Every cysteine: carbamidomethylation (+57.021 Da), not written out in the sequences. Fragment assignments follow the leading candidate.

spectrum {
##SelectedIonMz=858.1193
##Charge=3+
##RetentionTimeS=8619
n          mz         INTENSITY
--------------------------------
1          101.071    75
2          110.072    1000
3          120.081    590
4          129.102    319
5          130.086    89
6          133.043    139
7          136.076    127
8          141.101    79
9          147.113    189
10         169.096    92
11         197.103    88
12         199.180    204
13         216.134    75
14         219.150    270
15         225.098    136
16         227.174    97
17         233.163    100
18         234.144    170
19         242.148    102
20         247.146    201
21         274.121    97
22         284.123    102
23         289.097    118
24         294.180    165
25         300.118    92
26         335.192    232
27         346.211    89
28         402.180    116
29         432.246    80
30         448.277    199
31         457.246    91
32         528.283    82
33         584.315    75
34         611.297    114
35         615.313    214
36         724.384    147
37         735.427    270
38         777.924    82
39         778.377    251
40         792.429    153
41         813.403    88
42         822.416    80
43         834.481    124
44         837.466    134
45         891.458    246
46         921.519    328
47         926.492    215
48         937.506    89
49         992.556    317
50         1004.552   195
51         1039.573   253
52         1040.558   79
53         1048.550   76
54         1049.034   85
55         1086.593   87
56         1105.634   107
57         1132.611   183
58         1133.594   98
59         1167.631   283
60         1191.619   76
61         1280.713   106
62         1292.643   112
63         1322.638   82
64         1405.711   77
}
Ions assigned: y1 147.113; y2 294.180; y3 457.246; y4 528.283; y5 615.313; y6 778.377; y7 891.458; y8 1004.552; y9 1132.611; y10 1292.643; y11 1405.711; b2 247.146; b3 346.211; b7 813.403; b8 926.492; b9 1039.573; b10 1167.631; b10(2+) 584.315; b11 1280.713; y1-H2O 129.102; y1-NH3 130.086; y17-NH3(2+) 1049.034; a2 219.150; internal-LQ 242.148; internal-LC 274.121; internal-CQ 289.097; internal-QLC 402.180; immonium Q 101.071; immonium H 110.072; immonium F 120.081; immonium C(cam) 133.043; immonium Y 136.076
Hits:
1. VFVLCHGLLQLCQLLYSAYFK (firm, 99%)
Mods: only the fixed ones | Elemental formula: C122H186N28O29S2 | Theoretical neutral mass: 2571.3382 Da | Intensity explained: 60% | Bond coverage: 16 of 20 | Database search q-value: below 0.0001 | Protein match: Solute carrier organic anion transporter family member 2A1 (Slco2a1, Q9EPT5) | Position in protein: 33-53 | Measured neutral mass: 2571.336 Da | Residues the ladder does not order: V1-F2, L4-G7
Apparently also in the isolation window: LLSHCLLVTLASHHPADFTPAVHASLDKFLASVSTVLTSK [z=5] - b2 227.174; y2 234.144; y3 335.192; y4 448.277; b5 611.297; b6 724.384; y7 735.427; b7 837.466; y9 921.519; y10 992.556

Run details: Organism(s): Mus musculus. Recorded for this sample: genotype: wild type; material: spleen; extract: integral membrane fraction (carbonate-extracted); time: adult. Protease for the digest: trypsin.